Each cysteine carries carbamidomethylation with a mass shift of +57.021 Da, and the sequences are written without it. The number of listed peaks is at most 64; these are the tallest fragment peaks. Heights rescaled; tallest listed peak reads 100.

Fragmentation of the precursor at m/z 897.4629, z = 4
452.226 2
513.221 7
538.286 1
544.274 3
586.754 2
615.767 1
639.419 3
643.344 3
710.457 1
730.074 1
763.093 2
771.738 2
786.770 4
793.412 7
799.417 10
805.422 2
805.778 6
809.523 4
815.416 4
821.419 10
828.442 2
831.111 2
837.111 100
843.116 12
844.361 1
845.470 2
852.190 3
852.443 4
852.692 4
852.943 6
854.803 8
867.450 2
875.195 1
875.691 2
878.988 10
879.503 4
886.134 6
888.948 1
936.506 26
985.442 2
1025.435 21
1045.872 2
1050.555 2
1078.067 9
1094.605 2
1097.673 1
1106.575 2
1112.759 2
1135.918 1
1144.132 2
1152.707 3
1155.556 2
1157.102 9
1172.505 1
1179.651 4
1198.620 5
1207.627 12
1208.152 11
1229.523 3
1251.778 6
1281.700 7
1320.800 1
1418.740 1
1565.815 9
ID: VIITNENPRLEDPAKVVADIVAGFPDDM[Oxidation]VNRY
Assignment confidence: 0.60
Precursor neutral mass: 3585.822 Da
Marked peaks:
936.506  b17-NH3++
1025.435  y8
1208.152  b23++
854.803  b24+++
1281.700  b24++
513.221  y8++
805.778  b23+++
1179.651  b22++
786.770  b22+++
1229.523  y10
1144.132  b21++
586.754  y9++
763.093  b21+++
1094.605  b20++
452.226  y3
1045.872  b29+++
1172.505  y9
1135.918  b31+++
730.074  b20+++

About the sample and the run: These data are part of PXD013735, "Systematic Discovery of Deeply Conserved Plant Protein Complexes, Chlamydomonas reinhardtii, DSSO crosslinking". The sample originates from Chlamydomonas reinhardtii. Native lysate fractionated on BioSep SEC-s-4000; fractions crosslinked with 0.5 mM DSSO for 1 h, ultrafiltered, reduced/alkylated, digested with trypsin or chymotrypsin, C18 desalted; Orbitrap Fusion Lumos, 135 min data-dependent MS2 (CID) and MS3 (HCD) crosslink method. Conditions of this sample: run type: fraction series; strain: UTEX 90; material: whole-cell native extract; treatment: DSSO crosslinking (0.5 mM, 1 hour); extract: size exclusion chromatography fraction of native extract; fraction: SEC fraction 6. Enzymatic digestion was performed using chymotrypsin. Instrument: Orbitrap Fusion Lumos, CID.